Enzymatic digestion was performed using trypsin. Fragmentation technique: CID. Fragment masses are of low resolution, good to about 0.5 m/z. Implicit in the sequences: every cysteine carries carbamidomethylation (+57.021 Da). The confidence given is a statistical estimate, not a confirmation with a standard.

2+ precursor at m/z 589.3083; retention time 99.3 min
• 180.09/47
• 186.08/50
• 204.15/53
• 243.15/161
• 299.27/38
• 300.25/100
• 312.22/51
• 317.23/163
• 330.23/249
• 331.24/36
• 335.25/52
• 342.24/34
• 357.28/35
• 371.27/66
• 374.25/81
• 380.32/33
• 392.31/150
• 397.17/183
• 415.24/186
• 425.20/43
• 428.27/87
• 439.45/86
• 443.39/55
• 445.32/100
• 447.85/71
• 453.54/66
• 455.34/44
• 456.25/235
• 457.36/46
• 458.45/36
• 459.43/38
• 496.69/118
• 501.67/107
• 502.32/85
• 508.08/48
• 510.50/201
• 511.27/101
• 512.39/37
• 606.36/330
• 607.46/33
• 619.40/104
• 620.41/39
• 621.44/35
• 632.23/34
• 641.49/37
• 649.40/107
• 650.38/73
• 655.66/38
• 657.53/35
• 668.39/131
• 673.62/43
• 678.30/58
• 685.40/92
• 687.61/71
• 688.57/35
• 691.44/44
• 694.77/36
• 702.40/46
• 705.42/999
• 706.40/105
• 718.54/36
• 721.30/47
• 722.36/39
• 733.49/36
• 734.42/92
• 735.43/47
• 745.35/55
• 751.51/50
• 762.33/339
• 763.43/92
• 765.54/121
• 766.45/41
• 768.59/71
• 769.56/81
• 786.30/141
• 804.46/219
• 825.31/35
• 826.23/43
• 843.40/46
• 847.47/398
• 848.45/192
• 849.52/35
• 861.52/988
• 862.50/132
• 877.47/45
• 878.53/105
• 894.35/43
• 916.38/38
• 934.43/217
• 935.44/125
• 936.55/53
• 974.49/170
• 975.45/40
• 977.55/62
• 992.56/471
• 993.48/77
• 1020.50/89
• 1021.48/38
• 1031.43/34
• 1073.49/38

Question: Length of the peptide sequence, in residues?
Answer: Its length is 12 residues.

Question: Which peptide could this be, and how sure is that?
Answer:
1. NAMGVVLTGMGK | 99%

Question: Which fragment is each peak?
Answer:
186.08	b2
204.15	y2
300.25	b3-NH3
317.23	b3 or y3-H2O
335.25	y3
374.25	b4 or y4-H2O
392.31	y4
445.32	a5
456.25	b5-NH3
457.36	b5-NH3 iso1
606.36	y6
607.46	y6 iso1
668.39	b7-NH3
685.40	b7
705.42	y7
706.40	y7 iso1
786.30	b8
804.46	y8
861.52	y9
862.50	y9 iso1
974.49	b10
992.56	y10
993.48	y10 iso1

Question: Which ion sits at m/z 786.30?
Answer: The peak at m/z 786.30 is assigned to b8, which represents the first 8 residues (NAMGVVLT), charge 1+.

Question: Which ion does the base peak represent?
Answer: The peak at m/z 705.42 is assigned to y7, which represents the last 7 residues (VLTGMGK), charge 1+.